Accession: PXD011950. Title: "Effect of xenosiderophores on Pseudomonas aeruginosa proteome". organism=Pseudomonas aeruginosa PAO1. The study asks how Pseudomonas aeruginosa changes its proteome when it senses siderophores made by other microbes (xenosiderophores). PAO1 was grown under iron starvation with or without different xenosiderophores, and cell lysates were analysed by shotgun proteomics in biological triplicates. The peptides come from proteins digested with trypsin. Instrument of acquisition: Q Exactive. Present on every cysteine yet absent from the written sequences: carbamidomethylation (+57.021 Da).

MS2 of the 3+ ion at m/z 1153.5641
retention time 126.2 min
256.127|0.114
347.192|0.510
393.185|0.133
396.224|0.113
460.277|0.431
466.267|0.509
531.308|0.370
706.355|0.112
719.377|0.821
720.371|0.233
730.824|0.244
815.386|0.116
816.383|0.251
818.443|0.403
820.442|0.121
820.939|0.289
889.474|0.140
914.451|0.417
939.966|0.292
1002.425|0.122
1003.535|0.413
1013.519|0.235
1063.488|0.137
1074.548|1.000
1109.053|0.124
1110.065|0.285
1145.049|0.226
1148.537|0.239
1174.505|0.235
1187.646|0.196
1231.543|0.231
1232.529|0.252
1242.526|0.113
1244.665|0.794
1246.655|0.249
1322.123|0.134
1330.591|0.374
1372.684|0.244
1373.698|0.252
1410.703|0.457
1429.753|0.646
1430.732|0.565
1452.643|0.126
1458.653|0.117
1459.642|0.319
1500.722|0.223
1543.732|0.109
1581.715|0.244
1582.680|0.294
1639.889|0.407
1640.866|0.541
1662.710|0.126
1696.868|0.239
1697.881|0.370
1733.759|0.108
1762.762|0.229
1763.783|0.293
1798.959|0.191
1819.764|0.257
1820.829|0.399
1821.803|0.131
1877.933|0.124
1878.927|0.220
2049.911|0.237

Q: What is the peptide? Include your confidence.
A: {"TPGHPEYGYTAGVETTTGPLGQGIANAVGMALAEK": 0.99}

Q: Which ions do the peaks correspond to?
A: 256.127: b3, 347.192: y3, 393.185: b4, 396.224: PLGQ internal, 460.277: y4, 531.308: y5, 719.377: y7, 818.443: y8, 820.442: y17(2+), 889.474: y9, 1002.425: b9, 1003.535: y10, 1074.548: y11, 1174.505: b11, 1187.646: y12, 1231.543: b12, 1244.665: y13, 1330.591: b13, 1429.753: y15, 1459.642: b14, 1639.889: y17, 1762.762: b17